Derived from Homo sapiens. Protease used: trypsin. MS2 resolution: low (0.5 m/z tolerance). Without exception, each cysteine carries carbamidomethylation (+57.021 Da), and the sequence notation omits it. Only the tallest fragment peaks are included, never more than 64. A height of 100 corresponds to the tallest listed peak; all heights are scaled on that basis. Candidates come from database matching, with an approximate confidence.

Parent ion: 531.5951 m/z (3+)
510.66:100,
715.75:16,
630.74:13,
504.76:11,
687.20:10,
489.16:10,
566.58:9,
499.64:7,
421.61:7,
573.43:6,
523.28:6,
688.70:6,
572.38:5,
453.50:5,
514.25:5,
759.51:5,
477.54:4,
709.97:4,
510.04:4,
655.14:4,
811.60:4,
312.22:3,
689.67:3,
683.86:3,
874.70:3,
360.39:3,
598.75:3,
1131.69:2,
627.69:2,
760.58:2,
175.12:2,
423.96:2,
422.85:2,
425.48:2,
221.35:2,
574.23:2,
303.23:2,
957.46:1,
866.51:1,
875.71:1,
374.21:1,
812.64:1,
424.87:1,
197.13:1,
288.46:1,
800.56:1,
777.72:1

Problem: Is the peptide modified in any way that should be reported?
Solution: Yes, record oxidation on M8 and oxidation on M9.

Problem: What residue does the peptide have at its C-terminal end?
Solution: Arginine (R)

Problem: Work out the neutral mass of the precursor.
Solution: Mass (neutral) 1591.763 Da, computed as (m/z − 1.00728) × 3.

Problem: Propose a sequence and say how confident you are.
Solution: YGIKPEWM[+15.9949]M[+15.9949]IHR, 0.99

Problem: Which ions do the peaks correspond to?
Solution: [(312.22, "y2"), (360.39, "y5++"), (453.50, "y6++"), (477.54, "y11+++"), (566.58, "y8++"), (572.38, "y4"), (630.74, "y9++"), (687.20, "y10++"), (688.70, "b6"), (689.67, "b6 M+1"), (709.97, "b11++"), (715.75, "y11++"), (874.70, "b7"), (875.71, "b7 M+1"), (1131.69, "y8")]

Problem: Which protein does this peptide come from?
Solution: Chromodomain-helicase-DNA-binding protein 5 (CHD5, Q8TDI0), residues 585 to 596; the same sequence is also encoded elsewhere (other genes: 1).

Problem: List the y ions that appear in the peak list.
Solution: y2, y4, y5, y6, y8, y9, y10 and y11.